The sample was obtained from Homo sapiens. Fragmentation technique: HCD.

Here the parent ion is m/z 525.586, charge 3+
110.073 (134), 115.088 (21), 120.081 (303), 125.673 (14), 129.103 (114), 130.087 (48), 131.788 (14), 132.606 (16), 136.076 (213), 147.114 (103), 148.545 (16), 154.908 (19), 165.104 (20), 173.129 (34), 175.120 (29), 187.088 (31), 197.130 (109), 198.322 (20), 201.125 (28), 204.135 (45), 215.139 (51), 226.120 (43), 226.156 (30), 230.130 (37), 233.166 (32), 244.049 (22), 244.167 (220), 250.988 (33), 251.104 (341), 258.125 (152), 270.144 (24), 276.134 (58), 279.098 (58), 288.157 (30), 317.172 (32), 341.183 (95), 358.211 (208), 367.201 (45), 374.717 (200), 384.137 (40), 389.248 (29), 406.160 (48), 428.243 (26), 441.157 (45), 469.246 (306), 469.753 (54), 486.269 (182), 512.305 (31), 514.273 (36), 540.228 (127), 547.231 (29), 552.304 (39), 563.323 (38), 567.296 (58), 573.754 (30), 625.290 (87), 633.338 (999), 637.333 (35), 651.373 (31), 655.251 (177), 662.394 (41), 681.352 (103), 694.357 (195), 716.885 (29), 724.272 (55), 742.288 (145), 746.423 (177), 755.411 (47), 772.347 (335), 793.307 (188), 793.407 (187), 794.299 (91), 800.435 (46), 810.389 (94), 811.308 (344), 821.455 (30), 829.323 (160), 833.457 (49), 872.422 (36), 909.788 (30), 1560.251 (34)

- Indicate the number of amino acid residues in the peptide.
  It has 14 residues.

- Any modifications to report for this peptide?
  No reportable modification.

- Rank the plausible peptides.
  - MDHGVDSSIFQNPK (secure, 99%)

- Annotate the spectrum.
  imm(H) at 110.073; imm(F) at 120.081; y1-H2O at 129.103; y1-NH3 at 130.087; y1 at 147.114; SI-CO internal at 173.129; SI internal at 201.125; y2-H2O at 226.156; y2 at 244.167; FQ internal at 276.134; SSI internal at 288.157; y5++ at 317.172; y3-NH3 at 341.183; y3 at 358.211; b3 at 384.137; b8-H2O++ at 406.160; b4 at 441.157; y4-NH3 at 469.246; y4 at 486.269; b5 at 540.228; y5 at 633.338; b6 at 655.251; b7-H2O at 724.272; b7 at 742.288; y6 at 746.423; b8-H2O at 811.308; b8 at 829.323; y7 at 833.457

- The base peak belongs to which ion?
  The ion observed at m/z 633.338 is y5. It represents the last 5 residues (FQNPK), charge 1+.

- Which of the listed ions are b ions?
  b3, b4, b5, b6, b7 and b8.

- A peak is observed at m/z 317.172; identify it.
  The peak at m/z 317.172 is assigned to y5++, which represents the last 5 residues (FQNPK), charge 2+.